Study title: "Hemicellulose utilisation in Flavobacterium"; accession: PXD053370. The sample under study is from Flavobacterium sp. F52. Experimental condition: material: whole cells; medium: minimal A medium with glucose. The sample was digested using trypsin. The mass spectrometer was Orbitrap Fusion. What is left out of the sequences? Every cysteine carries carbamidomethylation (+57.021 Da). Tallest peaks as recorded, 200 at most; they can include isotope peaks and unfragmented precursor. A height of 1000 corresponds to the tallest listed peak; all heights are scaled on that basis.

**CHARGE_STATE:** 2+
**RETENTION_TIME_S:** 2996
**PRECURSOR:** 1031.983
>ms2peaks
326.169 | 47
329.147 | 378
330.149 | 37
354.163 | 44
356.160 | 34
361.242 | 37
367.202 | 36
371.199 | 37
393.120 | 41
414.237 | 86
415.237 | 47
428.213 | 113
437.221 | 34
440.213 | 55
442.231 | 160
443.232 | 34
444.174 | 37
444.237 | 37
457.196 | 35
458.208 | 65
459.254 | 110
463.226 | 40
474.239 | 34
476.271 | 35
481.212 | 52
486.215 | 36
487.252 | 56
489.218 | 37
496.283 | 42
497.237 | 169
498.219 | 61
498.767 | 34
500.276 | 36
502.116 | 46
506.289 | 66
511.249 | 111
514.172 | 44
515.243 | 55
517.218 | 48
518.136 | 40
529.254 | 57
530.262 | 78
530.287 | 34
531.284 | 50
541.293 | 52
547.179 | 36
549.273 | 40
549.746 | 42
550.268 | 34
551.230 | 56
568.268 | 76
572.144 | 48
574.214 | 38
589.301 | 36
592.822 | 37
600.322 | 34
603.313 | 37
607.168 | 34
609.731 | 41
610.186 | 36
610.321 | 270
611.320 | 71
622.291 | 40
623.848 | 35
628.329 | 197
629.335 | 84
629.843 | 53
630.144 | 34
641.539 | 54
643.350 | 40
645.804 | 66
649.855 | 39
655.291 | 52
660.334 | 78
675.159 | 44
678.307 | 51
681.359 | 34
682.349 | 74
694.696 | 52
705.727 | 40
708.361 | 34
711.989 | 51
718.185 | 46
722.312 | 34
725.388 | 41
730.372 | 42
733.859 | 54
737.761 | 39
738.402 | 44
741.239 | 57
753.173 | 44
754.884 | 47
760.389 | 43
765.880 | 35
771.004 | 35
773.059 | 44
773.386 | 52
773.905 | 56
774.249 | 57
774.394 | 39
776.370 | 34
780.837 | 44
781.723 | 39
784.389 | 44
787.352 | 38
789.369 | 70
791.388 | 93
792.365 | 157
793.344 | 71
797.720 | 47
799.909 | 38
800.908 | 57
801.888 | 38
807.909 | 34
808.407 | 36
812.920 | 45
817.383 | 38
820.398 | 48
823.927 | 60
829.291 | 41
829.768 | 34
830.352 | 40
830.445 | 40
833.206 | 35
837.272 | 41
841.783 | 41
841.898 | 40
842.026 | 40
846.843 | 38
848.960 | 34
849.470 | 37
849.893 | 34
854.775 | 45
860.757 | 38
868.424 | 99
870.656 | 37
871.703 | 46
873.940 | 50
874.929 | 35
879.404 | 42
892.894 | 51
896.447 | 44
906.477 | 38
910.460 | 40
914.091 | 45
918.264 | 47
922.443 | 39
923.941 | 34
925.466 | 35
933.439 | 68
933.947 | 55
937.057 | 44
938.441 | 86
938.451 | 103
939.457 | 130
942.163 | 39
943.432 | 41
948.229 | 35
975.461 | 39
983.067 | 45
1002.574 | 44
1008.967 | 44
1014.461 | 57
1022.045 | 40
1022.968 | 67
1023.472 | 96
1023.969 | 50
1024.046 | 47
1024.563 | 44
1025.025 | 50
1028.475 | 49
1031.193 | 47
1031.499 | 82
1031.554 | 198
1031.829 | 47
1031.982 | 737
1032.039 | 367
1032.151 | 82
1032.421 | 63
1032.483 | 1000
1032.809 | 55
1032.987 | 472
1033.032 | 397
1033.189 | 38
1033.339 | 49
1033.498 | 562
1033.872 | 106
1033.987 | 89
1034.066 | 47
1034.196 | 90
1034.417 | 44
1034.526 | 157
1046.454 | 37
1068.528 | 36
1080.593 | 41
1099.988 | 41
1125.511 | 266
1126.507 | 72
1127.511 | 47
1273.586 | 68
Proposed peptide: AQEISVYFGEFSDNDITK, probability 0.90
Mods: none; Formula: C92H135N21O33; Calculated mass: 2061.9531 Da; Cleavages seen: 10 of 17; Observed mass: 2061.951 Da; Order not fixed by the main ion series: A1-E3, G9-E10, S12-N14, I16-K18
Assigned peaks:
- b3, 329.147
- b3 isotope, 330.149
- y3, 361.242
- b4, 442.231
- b4 isotope, 443.232
- y4, 476.271
- internal SVYF, 497.237
- b5-H2O, 511.249
- b5, 529.254
- b6-H2O, 610.321
- b6-H2O isotope, 611.320
- b6, 628.329
- b6 isotope, 629.335
- b7-H2O, 773.386
- b7-H2O isotope, 774.394
- b7, 791.388
- y7, 792.365
- a8, 910.460
- b8, 938.451
- y8, 939.457
- precursor-H2O^2+, 1022.968
- precursor-NH3^2+, 1023.472
- precursor-NH3^2+ isotope, 1023.969
- precursor^2+, 1031.982
- y10, 1125.511
- y10 isotope, 1126.507
- y10 2nd isotope, 1127.511